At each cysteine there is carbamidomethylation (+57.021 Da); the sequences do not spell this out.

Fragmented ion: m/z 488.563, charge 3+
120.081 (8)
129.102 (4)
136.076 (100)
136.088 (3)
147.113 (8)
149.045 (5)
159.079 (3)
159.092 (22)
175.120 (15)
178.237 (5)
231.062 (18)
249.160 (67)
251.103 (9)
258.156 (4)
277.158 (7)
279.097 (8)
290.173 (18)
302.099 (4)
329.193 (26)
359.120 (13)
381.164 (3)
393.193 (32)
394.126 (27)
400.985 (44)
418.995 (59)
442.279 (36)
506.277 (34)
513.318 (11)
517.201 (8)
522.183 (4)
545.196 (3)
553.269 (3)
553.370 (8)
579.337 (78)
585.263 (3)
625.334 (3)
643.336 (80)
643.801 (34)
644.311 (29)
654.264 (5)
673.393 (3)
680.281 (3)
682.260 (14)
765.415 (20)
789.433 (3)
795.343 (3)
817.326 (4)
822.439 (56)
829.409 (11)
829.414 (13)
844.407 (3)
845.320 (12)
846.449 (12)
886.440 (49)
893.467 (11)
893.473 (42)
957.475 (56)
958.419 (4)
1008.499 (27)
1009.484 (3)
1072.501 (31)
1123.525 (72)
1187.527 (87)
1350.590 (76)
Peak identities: 136.08 [Imm-Y]; 159.09 [Imm-W]; 175.12 [y1]; 231.06 [DD internal]; 249.16 [a2]; 251.10 [YD-28 internal]; 258.16 [y2-64]; 277.16 [b2]; 279.10 [YD internal]; 302.10 [DDA internal]; 329.19 [y3-64]; 359.12 [DDAG internal]; 393.19 [y3]; 394.13 [YDD internal]; 442.28 [y4-64]; 506.28 [y4]; 579.34 [y5-64]; 585.26 [y10-18^2+]; 643.34 [y5]; 765.42 [y6-64]; 822.44 [y7-64]; 829.41 [y6]; 886.44 [y7]; 893.47 [y8-64]; 957.48 [y8]; 958.42 [b8]; 1008.50 [y9-64]; 1072.50 [y9]; 1123.53 [y10-64]; 1187.53 [y10]; 1350.59 [y11]
Putative peptide: IYDDAGWHIAM(ox)R - high, 99%
Matched intensity: 76%; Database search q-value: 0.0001; Species: Trichoplusia ni; Measured neutral mass: 1462.667 Da; Order not fixed by the main ion series: A10-M11

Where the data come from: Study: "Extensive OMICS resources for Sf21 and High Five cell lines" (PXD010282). Species in the dataset: Spodoptera frugiperda and Trichoplusia ni. Experimental condition: strain: High Five; material: cells; extract: tryptic peptides, high pH reversed-phase prefractionated; method: MaxQuant Andromeda peak list, HCD FTMS. enzyme=trypsin. Processing: isotope clusters collapsed and converted to charge 1; other peaks left as measured.